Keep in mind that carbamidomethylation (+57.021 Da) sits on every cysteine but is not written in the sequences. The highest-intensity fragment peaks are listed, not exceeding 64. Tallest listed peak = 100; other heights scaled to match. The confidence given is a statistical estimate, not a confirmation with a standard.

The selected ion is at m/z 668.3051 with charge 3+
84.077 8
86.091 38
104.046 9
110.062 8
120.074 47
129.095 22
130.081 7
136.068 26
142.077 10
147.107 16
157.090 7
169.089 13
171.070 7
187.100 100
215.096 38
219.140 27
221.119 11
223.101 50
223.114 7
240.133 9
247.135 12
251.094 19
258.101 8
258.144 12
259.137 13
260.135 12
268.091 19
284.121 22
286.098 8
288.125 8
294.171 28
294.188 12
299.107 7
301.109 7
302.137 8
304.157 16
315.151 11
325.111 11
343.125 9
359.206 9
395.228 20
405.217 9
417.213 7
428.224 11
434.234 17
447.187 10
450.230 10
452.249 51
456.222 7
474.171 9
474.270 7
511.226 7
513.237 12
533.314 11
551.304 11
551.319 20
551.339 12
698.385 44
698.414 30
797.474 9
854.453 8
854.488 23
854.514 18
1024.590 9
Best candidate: DVSYMDS[Phospho]TGLGVFVGTFK
Confidence: weak
Alternatives: DVSYMDST[Phospho]GLGVFVGTFK [very weak]; DVS[Phospho]YMDSTGLGVFVGTFK [very weak]
From protein: Anti-sigma-B factor antagonist (rsbV, P17903)
Observed mass: 2001.893 Da
Fragment annotation for the first candidate: VGT-H2O internal 240.133, VGT internal 258.144, b3-H2O 284.121, b3 302.137, y3 395.228, y4-H2O 434.234, b4-H2O 447.187, y4 452.249, y5-H2O 533.314, y5 551.319, y6 698.385, y8 854.488, y10 1024.590

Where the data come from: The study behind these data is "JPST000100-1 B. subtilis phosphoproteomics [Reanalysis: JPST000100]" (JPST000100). The sample comes from Bacillus subtilis. Sample details: extract: phosphopeptide enrichment. The proteins were cleaved with trypsin. Spectra from TripleTOF 5600.